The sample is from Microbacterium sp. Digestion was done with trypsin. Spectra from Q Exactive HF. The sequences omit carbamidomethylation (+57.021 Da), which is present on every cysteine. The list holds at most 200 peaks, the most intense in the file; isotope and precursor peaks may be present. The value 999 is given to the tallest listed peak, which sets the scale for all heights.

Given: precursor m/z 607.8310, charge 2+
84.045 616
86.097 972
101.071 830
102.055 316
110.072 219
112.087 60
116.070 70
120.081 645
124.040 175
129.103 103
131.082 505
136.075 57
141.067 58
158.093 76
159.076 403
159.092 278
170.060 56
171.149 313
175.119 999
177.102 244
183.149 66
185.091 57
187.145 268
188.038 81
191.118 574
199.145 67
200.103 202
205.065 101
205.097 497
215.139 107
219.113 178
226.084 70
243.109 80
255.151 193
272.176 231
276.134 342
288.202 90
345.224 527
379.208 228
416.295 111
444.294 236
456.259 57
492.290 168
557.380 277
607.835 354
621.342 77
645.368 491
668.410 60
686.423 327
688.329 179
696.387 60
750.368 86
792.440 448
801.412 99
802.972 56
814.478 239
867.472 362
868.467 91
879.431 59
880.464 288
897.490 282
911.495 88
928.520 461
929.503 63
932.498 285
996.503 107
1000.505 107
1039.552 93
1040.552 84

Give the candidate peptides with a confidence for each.
SAQNQELVGLR
Posterior probability: 0.99
Competing matches: none

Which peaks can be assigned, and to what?
84.045 = Imm-E-H2O, 86.097 = Imm-L/I, 101.071 = Imm-Q, 102.055 = Imm-E, 112.087 = Imm-R-NH3, 131.082 = a2, 141.067 = b2-H2O, 158.093 = y1-NH3, 159.076 = b2, 175.119 = y1, 288.202 = y2, 345.224 = y3, 444.294 = y4, 557.380 = y5, 668.410 = y6-H2O, 686.423 = y6, 814.478 = y7, 911.495 = y8-NH3, 928.520 = y8, 1039.552 = y9-NH3, 1040.552 = y9-NH3 iso1

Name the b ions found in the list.
b2.

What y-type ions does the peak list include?
y1, y2, y3, y4, y5, y6, y7 and y8.

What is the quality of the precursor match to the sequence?
A theoretical m/z of 607.8280 puts the error at +4.9 ppm.

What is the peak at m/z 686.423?
m/z: 686.423 | Ion: y6 | Description: the last 6 residues (ELVGLR), charge 1+